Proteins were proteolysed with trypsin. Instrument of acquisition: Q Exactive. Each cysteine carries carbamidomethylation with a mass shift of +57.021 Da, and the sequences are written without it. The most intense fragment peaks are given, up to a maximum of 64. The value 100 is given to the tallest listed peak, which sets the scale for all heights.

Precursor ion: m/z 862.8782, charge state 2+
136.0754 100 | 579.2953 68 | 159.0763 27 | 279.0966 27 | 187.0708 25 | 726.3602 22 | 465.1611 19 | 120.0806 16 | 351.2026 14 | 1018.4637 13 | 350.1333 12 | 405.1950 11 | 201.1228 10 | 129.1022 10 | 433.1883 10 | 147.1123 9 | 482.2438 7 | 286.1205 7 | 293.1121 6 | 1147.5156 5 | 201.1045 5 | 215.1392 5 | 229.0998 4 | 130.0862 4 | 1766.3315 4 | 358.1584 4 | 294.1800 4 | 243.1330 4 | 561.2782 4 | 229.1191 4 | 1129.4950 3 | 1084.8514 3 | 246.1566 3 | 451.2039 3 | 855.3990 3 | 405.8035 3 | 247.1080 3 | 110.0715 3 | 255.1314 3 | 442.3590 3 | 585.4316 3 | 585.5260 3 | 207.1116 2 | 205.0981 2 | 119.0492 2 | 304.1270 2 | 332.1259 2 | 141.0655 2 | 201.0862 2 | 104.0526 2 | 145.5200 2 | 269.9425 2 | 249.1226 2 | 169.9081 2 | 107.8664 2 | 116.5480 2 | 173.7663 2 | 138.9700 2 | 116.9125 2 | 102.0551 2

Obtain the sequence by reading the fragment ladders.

The precursor has m/z 862.8782 and charge 2+, which gives a neutral mass of 1723.742 Da.

Here is the y series, read from the C-terminus and starting from water plus a proton (19.018):
y1 147.1123: +128.0945 = K
y2 294.1800: +147.0677 = F
y3 351.2026: +57.0226 = G
y4 482.2438: +131.0412 = M
y5 579.2953: +97.0515 = P
y6 726.3602: +147.0649 = F
y7 855.3990: +129.0388 = E
y8 1018.4637: +163.0647 = Y
y9 1147.5156: +129.0519 = E
Step from the final y ion to the whole peptide (MH+): 577.23 = an unread stretch

b ladder from the N-terminus, baseline proton = 1.007:
b(n) 187.0708: +186.0635 = a gap, perhaps W, or A + D, or E + G
b(n) 350.1333: +163.0625 = Y
b(n) 465.1611: +115.0278 = D

b 465.1611 plus y 1147.5156 differs from the neutral mass plus two protons by 113.08 = L/I

Together the steps give [186.0635 Da]YDLEYEFPMGFK, with each open stretch written as its mass. L is written for L/I.

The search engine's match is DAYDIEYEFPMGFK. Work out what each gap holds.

186.0635 Da is DA, whose residues add up to 186.064.
The whole peptide comes to 1723.744 Da, against 1723.742 measured.

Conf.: 0.99
Peak annotations:
102.06  immonium E
104.05  immonium M
120.08  immonium F
129.10  y1-H2O
130.09  y1-NH3
136.08  immonium Y
147.11  y1
159.08  a2
187.07  b2
201.10  int(PM-CO)
201.12  int(DI-CO)
205.10  int(GF)
215.14  int(IE-CO)
229.10  int(PM)
229.12  int(DI)
243.13  int(IE)
279.10  int(YD)
286.12  int(PMG)
293.11  int(EY)
294.18  y2
332.13  b3-H2O
350.13  b3
351.20  y3
358.16  int(DIE)
433.19  int(FPMG)
465.16  b4
482.24  y4
579.30  y5
726.36  y6
855.40  y7
1018.46  y8
1129.50  y9-H2O
1147.52  y9